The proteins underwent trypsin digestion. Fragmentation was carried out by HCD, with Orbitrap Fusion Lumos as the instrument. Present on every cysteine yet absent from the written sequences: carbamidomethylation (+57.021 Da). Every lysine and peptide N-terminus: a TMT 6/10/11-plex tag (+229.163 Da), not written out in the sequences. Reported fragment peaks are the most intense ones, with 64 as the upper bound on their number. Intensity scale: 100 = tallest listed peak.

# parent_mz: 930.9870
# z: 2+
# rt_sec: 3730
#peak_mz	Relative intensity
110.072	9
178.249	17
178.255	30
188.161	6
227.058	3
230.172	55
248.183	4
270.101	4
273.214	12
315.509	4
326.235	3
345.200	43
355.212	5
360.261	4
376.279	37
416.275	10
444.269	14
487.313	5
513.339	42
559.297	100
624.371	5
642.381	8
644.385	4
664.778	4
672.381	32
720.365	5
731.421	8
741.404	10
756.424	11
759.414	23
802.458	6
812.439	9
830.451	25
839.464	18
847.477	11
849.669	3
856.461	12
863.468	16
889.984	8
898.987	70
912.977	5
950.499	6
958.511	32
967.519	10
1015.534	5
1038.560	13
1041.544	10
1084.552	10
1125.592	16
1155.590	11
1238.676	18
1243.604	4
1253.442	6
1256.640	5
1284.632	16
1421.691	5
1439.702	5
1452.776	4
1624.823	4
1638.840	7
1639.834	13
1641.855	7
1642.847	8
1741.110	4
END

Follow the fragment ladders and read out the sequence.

The 2+ precursor ion, m/z 930.9870, has neutral mass 1859.959 Da.

y ladder as read from the C-terminus, with water plus a proton (19.018) as the base:
y1 376.279: +357.261 = K(+229.16)
y2 513.339: +137.060 = H
y3 642.381: +129.042 = E
y4 756.424: +114.043 = N
From the last y ion up to MH+: 1104.54 = an unresolved gap

b series (read from the N-terminus; start 1.007, a proton):
b1 345.200: +344.193 = D with the terminal +229.16
b2 444.269: +99.069 = V
b3 559.297: +115.028 = D
b4 672.381: +113.084 = L/I
b5 759.414: +87.033 = S
b6 830.451: +71.037 = A
b7 958.511: +128.060 = Q

Given the precursor mass, the b ion at 958.511 and the y ion at 756.424 break bonds that are 147.04 apart: M(+15.99)

The matched peptide is DVDLSAQM[Oxidation]NEHK, calculated mass 1859.945 Da. Caveat: nothing in these steps tells L from I.

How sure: very strong, 99%
Ion assignments:
b3	559.297
parent-CH4SO++	898.987
intact tag	230.172
b1	345.200
y2	513.339
y1	376.279
b7	958.511
b4	672.381
b6	830.451
b5	759.414
y5-CH4SO	839.464
y9-CH4SO	1238.676
y8-CH4SO	1125.592
b10-CH4SO	1284.632
b2	444.269
y7-CH4SO	1038.560
y4	756.424
b9-CH4SO	1155.590
b8-CH4SO	1041.544
y6-CH4SO	967.519
b5-H2O	741.404
a2	416.275
y7-H2O	1084.552
imm(H)	110.072
b6-H2O	812.439
y3	642.381
a5	731.421
a6	802.458
b11-CH4SO	1421.691
y3-H2O	624.371
y11-CH4SO	1452.776
a4	644.385